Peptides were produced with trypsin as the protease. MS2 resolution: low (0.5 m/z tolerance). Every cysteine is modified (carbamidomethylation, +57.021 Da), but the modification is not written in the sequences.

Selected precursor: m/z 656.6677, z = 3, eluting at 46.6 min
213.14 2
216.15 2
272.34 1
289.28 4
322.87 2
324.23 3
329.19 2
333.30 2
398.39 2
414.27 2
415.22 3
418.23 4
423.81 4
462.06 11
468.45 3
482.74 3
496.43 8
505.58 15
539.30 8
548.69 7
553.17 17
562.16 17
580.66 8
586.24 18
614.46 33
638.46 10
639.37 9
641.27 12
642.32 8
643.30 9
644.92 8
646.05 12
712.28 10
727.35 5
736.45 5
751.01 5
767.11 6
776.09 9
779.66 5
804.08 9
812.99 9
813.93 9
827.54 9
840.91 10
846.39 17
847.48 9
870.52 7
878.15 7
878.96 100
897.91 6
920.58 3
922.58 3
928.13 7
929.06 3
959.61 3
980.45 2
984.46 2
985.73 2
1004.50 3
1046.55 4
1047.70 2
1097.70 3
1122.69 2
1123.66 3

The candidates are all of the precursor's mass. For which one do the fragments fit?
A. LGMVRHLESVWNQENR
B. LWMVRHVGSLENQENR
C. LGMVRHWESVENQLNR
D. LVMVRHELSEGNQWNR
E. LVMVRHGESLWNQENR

It is E, LVMVRHGESLWNQENR. Tally of matched b and y ions: 12 for A, 10 for B, 8 for C, 8 for D and 20 for E.

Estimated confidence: confident, 99%
Peak assignments:
586.24,y14³⁺
846.39,y6
562.16,b10²⁺
553.17,b10-H2O²⁺ or b10-NH3²⁺
505.58,b9²⁺
646.05,b11-H2O²⁺
462.06,b8²⁺
712.28,b12²⁺
840.91,b14²⁺
804.08,y13-H2O²⁺
812.99,y13²⁺
776.09,b13²⁺
847.48,y6 M+1
643.30,y5-NH3
928.13,y15²⁺
736.45,b6
289.28,y2
423.81,y6²⁺
1046.55,y8
418.23,y3
959.61,y7
922.58,b8
1122.69,b10
213.14,b2
1047.70,y8 M+1